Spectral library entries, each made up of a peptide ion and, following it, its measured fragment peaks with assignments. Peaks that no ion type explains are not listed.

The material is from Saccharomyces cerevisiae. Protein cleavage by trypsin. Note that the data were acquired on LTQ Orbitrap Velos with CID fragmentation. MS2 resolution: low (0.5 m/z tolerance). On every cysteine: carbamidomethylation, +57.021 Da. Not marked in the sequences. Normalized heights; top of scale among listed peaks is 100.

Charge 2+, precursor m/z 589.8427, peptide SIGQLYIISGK
173.08	13	a2
201.01	14	b2
291.16	13	y3
386.18	5	b4
404.31	18	y4
481.30	12	b5-H2O
517.34	21	y5
518.38	5	y5 M+1
546.35	14	y10 2+
680.46	43	y6
681.50	13	y6 M+1
757.38	5	b7-H2O
793.52	38	y7
794.58	9	y7 M+1
888.63	5	b8
921.54	9	y8
961.62	7	y9-NH3
975.53	12	b9
976.45	5	b9 M+1
978.60	100	y9
979.63	25	y9 M+1
Reliability: 0.99